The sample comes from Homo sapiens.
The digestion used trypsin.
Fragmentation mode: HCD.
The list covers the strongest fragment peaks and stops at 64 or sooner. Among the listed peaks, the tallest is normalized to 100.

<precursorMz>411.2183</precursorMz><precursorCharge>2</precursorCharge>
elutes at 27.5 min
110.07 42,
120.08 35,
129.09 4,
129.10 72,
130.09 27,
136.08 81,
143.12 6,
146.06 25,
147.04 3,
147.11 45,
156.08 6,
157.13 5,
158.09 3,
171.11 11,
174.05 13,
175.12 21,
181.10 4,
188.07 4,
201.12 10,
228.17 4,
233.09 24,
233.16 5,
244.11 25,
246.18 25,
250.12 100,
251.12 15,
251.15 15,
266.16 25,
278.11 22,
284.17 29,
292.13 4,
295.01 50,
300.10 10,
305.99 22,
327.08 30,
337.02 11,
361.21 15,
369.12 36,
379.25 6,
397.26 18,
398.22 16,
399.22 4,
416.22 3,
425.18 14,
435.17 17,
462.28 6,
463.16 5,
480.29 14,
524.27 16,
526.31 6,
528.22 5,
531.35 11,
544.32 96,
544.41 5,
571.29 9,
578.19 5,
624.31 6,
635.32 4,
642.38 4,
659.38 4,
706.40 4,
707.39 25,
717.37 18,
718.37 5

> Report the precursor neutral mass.
With 1.00728 as the proton mass, (m/z − 1.00728) × 2 = 820.422 Da.

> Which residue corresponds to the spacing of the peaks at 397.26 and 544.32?
The difference is 147.06, which corresponds to phenylalanine (F), residue mass 147.07.

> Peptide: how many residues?
It contains 6 residues.

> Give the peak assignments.
110.07 = immonium H, 120.08 = immonium F, 129.10 = y1-H2O, 130.09 = y1-NH3, 136.08 = immonium Y, 147.11 = y1, 250.12 = a2, 251.15 = internal LH, 266.16 = y2-H2O, 278.11 = b2, 284.17 = y2, 379.25 = y3-H2O, 397.26 = y3, 398.22 = internal FLH, 425.18 = b3, 526.31 = y4-H2O, 544.32 = y4, 707.39 = y5

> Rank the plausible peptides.
#1 NYFLHK | 98%

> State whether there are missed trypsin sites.
None.

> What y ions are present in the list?
y1, y2, y3, y4 and y5.